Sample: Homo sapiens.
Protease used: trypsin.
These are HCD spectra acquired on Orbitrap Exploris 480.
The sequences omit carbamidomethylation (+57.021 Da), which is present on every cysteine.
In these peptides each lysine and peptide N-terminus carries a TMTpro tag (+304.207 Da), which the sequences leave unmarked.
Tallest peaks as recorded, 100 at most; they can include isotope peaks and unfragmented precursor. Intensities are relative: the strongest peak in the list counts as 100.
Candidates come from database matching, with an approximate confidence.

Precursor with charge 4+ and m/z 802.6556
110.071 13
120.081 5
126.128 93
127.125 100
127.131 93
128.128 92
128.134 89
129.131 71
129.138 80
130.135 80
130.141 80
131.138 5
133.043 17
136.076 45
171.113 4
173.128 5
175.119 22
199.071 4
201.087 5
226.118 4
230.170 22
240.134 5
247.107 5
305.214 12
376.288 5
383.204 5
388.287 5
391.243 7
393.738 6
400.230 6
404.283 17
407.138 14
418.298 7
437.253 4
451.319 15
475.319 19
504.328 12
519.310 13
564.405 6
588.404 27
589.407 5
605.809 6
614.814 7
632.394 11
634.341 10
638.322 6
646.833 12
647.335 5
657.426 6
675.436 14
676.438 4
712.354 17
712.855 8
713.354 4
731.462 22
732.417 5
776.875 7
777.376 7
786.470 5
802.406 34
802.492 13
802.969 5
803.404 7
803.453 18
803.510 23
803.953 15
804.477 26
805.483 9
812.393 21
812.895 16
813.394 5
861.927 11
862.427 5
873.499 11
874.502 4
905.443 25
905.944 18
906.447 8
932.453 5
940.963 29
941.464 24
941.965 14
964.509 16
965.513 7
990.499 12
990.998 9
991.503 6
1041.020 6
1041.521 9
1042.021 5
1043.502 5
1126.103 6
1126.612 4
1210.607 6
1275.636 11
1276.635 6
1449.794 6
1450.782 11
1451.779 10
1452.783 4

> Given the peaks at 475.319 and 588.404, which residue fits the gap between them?
Gap 113.085: leucine or isoleucine (L/I), residue mass 113.084.

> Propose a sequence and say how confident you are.
#1 VALSECYTVASVAEMPQNYRPHPQR: confident, 99%

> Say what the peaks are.
175.12 y1, 400.23 y3, 634.34 y5, 646.83 y10²⁺, 712.35 y11²⁺, 776.88 y12²⁺, 812.39 y13²⁺, 861.93 y14²⁺, 905.44 y15²⁺, 940.96 y16²⁺, 990.50 y17²⁺, 1041.02 y18²⁺, 404.28 b1, 475.32 b2, 588.40 b3, 675.44 b4, 804.48 b5, 964.51 b6, 383.20 y3-NH3, 1275.64 y10-NH3, 638.32 y10-NH3²⁺, 932.45 y16-NH3²⁺, 657.43 b4-H2O, 786.47 b5-H2O, 1210.61 b8-H2O, 376.29 a1, 171.11 VA internal, 201.09 AE internal, 226.12 PQ internal, 110.07 imm H, 133.04 imm C(cam), 136.08 imm Y, 305.21 intact tag, 126.13 tag reporter, 127.13 tag reporter, 127.13 tag reporter, 128.13 tag reporter, 128.13 tag reporter, 129.13 tag reporter, 129.14 tag reporter, 130.14 tag reporter, 130.14 tag reporter, 131.14 tag reporter, 589.41 b3 M+1, 647.34 y10²⁺ M+1, 676.44 b4 M+1, 712.86 y11²⁺ M+1, 713.35 y11²⁺ M+2, 777.38 y12²⁺ M+1, 805.48 b5 M+1, 812.90 y13²⁺ M+1, 813.39 y13²⁺ M+2, 862.43 y14²⁺ M+1, 905.94 y15²⁺ M+1, 906.45 y15²⁺ M+2, 941.46 y16²⁺ M+1, 941.97 y16²⁺ M+2, 965.51 b6 M+1, 991.00 y17²⁺ M+1, 991.50 y17²⁺ M+2, 1041.52 y18²⁺ M+1, 1042.02 y18²⁺ M+2, 1276.64 y10-NH3 M+1

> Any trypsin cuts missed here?
The peptide contains none.

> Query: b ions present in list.
b1, b2, b3, b4, b5 and b6.

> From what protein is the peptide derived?
E3 ubiquitin/ISG15 ligase TRIM25 (TRIM25, Q14258), residues 470 to 494.